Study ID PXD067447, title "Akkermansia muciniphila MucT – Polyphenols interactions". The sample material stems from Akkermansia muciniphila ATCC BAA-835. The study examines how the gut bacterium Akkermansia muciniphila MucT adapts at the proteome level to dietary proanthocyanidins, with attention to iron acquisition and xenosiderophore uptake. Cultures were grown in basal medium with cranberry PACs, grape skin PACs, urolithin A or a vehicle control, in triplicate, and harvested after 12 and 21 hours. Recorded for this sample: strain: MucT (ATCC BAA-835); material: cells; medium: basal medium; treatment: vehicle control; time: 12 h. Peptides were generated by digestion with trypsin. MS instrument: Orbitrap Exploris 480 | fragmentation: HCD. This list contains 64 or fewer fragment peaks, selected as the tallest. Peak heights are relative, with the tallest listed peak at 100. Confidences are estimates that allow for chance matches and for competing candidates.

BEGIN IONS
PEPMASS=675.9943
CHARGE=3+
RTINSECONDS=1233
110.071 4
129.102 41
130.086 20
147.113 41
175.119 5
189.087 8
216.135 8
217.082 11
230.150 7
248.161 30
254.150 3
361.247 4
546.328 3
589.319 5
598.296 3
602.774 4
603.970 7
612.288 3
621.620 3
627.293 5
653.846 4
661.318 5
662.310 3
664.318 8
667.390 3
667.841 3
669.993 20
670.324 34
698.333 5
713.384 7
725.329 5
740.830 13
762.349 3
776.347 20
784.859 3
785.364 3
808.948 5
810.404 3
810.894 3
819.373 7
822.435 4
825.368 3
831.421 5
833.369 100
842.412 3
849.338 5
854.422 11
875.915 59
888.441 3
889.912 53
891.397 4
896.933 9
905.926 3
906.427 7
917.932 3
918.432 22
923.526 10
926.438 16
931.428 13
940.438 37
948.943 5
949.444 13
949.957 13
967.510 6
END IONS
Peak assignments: 147.113 (y1); 248.161 (y2); 361.247 (y3); 546.328 (y5); 822.435 (y7); 589.319 (y10 2+); 653.846 (y11 2+); 603.970 (y15 3+); 217.082 (b2); 849.338 (b7); 602.774 (b10 2+); 740.830 (b12 2+); 776.347 (b13 2+); 833.369 (b14 2+); 889.912 (b15 2+); 940.438 (b16 2+); 129.102 (y1-H2O); 130.086 (y1-NH3); 230.150 (y2-H2O); 831.421 (y14-NH3 2+); 896.933 (y15-NH3 2+); 931.428 (b16-H2O 2+); 189.087 (a2); 669.993 (precursor-H2O 3+); 670.324 (precursor-NH3 3+)
Proposed peptide: SEMSREEQARFEANLTK - confident, 99%
Modifications: none | Chemical formula: C83H136N26O31S | Share of listed intensity explained: 64% | Bonds covered: 9 of 16 | Observed mass: 2024.961 Da | Residues the ladder does not order: S1-E2, M3-E6, Q8-R10, F11-E12